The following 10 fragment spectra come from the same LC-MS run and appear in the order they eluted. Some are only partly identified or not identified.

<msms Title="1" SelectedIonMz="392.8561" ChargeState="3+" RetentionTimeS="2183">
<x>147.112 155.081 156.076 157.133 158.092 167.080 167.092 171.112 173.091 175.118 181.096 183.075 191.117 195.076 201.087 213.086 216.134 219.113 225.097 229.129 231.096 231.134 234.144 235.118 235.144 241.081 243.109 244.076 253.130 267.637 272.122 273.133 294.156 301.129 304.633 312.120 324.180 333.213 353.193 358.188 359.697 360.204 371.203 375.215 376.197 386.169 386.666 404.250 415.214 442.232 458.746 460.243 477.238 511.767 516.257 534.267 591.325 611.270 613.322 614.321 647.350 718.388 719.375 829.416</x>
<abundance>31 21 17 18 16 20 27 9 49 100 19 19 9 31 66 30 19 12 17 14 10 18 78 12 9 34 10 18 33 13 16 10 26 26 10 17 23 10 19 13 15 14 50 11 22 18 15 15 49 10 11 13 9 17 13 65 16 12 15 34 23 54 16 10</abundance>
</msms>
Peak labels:
y1 +K 147.112
y2 +S 234.144
y3 +H 371.203
y4 +Y 534.267
y4²⁺ 267.637
y5 +L 647.350
y5²⁺ 324.180
y6 +A 718.388
y6²⁺ 359.697
y2-H2O 216.134
y3-H2O 353.193
y4-H2O 516.257
y7-H2O 829.416
y7-H2O²⁺ 415.214
b2-H2O 241.081
b3-H2O 312.120
a2 231.096
internal AEA 272.122
Sequences that fit:
#1 EEAEALYHSK | secure, 98%
Molecular formula: C51H77N13O19
Calculated monoisotopic mass: 1175.5459 Da
Protein: Keratin, type II cytoskeletal 2 epidermal (KRT2, P35908)
Protein's organism: Homo sapiens

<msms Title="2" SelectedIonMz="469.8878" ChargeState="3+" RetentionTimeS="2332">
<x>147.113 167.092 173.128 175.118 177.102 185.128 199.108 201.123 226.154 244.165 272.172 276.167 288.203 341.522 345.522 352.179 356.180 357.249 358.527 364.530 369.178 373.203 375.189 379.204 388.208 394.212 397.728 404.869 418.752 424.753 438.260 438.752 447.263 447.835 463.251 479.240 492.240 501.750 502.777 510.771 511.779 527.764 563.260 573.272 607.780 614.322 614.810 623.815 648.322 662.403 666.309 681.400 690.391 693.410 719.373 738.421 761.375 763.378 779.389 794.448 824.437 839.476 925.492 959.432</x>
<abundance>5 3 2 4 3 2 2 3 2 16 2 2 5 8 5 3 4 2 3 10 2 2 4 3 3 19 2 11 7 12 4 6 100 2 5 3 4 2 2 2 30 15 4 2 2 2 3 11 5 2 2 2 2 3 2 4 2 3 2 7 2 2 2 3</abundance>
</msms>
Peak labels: no ion series assigned
Sequences that fit: no confident match

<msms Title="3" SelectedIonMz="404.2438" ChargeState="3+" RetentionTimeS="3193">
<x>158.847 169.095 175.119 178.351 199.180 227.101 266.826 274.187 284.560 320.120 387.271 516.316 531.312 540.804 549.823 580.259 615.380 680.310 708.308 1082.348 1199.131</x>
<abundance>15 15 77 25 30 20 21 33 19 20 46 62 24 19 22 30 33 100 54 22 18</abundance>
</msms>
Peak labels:
y1 +R 175.119
y2 +V 274.187
y3 +L 387.271
y4 +E 516.316
y5 +V 615.380
y9-NH3²⁺ 540.804
Sequences that fit:
#1 IKPEQVELVR | probable, 95%
Molecular formula: C54H95N15O16
Calculated monoisotopic mass: 1209.7081 Da

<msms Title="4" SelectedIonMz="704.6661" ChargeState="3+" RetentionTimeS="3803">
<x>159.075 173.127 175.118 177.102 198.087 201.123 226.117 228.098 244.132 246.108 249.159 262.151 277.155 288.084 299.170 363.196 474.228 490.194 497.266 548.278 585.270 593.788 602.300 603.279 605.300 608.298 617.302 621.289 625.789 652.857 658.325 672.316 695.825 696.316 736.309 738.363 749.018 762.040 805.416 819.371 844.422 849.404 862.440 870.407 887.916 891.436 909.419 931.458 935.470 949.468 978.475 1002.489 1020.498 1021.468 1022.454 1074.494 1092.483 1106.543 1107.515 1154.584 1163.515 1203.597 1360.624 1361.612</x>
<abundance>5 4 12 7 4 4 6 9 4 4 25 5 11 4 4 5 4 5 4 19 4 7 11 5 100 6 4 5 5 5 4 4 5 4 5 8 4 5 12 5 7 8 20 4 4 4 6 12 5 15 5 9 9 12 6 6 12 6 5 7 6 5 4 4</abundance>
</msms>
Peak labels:
y1 +R 175.118
y2 +S 262.151
y3 +T 363.196
y5 +GQ 548.278
y6 +G 605.300
y8 +TV 805.416
y9 +G 862.440
y10 +S 949.468
y11 +A 1020.498
b2 +IY 277.155
b6 621.289
b8 +LD 849.404
b11 +DGA 1092.483
b12 +A 1163.515
y9-H2O 844.422
y10-H2O 931.458
y11-H2O 1002.489
y15-H2O 1360.624
y15-NH3 1361.612
y20-H2O²⁺ 909.419
b5-H2O 474.228
b6-H2O 603.279
a2 249.159
internal GT 159.075
internal TV-CO 173.127
internal TV 201.123
internal SGT-H2O 228.098
internal SGT 246.108
internal DDG 288.084
Sequences that fit:
#1 IYGGTELDDGAASGTVGGQTSR | secure, 99%
Molecular formula: C86H138N26O36
Calculated monoisotopic mass: 2110.9767 Da

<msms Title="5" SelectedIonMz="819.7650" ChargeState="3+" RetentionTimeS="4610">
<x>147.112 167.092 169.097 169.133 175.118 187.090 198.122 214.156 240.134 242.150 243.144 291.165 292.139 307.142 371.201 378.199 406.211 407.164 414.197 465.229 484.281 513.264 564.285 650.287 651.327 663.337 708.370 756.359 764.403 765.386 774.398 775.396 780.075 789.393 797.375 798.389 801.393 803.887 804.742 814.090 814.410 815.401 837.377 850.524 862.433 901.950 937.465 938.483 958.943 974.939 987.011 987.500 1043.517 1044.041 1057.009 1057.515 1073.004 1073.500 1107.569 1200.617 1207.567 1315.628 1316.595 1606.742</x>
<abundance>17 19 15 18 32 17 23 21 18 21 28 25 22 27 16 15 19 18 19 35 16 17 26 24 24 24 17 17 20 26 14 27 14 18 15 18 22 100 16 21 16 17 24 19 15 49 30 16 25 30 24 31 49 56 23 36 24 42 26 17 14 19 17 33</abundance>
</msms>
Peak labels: no ion series assigned
Sequences that fit: unknown

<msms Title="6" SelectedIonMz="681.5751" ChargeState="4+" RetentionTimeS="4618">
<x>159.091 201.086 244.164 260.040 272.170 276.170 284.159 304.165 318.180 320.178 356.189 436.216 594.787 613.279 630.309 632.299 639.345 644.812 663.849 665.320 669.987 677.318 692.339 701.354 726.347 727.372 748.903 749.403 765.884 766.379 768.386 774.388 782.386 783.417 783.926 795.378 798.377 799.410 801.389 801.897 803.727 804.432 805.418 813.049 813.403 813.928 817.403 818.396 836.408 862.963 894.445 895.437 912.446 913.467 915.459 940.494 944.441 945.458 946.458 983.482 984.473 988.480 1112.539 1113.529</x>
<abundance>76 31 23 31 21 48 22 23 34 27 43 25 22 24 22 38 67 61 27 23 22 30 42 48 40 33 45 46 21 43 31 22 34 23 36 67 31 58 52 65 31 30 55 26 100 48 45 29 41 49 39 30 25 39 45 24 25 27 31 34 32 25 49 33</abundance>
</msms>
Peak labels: no ion series assigned
Sequences that fit: no confident match

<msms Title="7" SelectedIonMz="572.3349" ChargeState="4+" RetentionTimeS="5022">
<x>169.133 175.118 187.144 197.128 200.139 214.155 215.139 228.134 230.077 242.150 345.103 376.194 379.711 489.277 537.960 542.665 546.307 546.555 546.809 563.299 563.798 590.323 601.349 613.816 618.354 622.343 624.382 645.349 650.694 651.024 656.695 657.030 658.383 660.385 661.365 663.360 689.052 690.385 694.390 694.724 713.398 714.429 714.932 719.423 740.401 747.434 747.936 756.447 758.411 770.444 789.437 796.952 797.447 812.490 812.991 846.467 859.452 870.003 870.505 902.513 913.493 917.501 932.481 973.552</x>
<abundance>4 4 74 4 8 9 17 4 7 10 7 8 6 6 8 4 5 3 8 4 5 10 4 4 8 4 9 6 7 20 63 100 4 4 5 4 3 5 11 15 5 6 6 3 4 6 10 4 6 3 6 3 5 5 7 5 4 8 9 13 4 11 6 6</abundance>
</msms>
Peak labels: no ion series assigned
Sequences that fit: no peptide assigned

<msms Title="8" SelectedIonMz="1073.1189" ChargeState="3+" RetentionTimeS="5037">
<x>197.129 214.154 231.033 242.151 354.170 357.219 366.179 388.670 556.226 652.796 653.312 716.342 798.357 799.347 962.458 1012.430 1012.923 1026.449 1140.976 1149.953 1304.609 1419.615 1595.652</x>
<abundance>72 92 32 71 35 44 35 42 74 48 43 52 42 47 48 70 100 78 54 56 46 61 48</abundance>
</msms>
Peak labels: no ion series assigned
Sequences that fit: no peptide assigned

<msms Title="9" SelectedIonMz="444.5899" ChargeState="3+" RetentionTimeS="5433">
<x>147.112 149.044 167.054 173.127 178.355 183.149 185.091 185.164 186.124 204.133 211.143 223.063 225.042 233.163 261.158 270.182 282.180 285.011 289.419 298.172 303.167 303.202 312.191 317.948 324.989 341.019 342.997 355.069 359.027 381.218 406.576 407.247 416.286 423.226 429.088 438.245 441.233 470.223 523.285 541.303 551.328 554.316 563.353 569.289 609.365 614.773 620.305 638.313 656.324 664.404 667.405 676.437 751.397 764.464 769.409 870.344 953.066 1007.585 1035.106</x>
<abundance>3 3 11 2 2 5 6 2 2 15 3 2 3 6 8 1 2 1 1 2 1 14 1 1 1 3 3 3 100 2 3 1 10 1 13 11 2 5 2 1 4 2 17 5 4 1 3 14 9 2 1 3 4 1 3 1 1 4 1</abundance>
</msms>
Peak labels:
y1 +K 147.112
y2 +G 204.133
y4 +VL 416.286
y5 +F 563.353
y5²⁺ 282.180
y6 +L 676.437
y2-H2O 186.124
internal VLG 270.182
Sequences that fit:
#1 HKQDFLFVLGK | favoured, 70%

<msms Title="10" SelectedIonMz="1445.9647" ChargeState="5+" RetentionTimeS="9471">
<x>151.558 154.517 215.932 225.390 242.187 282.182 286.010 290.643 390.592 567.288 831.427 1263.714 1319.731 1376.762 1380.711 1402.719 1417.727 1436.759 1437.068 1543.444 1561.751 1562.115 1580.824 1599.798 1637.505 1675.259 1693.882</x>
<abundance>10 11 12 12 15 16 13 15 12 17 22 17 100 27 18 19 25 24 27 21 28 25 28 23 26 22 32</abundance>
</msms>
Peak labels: no ion series assigned
Sequences that fit: unknown

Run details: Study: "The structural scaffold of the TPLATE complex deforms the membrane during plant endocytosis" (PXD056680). The material is from Arabidopsis thaliana. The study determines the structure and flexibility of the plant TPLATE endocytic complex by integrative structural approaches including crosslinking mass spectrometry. The protein sample was treated with trypsin for digestion.